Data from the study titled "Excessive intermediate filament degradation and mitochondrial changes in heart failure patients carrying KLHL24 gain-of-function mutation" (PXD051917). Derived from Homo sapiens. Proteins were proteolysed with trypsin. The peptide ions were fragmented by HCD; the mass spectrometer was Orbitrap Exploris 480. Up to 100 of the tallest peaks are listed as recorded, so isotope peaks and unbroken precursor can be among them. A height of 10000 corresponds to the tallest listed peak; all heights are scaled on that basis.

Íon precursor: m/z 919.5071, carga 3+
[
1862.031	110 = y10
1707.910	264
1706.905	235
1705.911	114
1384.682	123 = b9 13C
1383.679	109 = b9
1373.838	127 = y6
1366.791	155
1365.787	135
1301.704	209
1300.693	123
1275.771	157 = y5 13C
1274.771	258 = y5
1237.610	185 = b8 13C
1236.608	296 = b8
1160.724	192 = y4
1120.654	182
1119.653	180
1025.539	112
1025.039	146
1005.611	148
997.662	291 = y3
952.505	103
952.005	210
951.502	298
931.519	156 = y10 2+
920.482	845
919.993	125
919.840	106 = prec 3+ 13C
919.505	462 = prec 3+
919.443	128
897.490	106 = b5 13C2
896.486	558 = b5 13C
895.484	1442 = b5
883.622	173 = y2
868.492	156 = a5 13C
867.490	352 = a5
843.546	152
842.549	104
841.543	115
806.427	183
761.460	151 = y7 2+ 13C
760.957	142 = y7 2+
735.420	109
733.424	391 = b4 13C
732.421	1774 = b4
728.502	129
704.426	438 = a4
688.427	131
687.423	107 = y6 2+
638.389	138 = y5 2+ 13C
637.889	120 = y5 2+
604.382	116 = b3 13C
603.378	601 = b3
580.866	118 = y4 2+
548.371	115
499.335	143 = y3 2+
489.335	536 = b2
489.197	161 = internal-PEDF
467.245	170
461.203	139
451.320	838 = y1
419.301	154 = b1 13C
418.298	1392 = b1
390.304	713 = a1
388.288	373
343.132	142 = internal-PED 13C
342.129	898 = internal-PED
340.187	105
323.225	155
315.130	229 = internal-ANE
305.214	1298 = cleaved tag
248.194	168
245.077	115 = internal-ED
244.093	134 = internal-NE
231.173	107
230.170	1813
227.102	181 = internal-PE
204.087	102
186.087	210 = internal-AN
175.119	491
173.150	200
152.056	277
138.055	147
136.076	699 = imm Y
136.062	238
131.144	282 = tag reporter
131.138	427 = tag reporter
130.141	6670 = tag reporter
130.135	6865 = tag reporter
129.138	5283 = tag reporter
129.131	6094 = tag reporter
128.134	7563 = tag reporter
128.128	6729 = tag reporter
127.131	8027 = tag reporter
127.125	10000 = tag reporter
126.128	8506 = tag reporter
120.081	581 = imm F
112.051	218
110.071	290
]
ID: (+304.21)-IANEYPEDFVNYNK(+304.21)K(+304.21) [near certain, 99%]
Modifications: a TMTpro tag on the N-terminus, a TMTpro tag on K14 and a TMTpro tag on K15
Cleavages seen: 12 of 14
Neutral mass: 2755.499 Da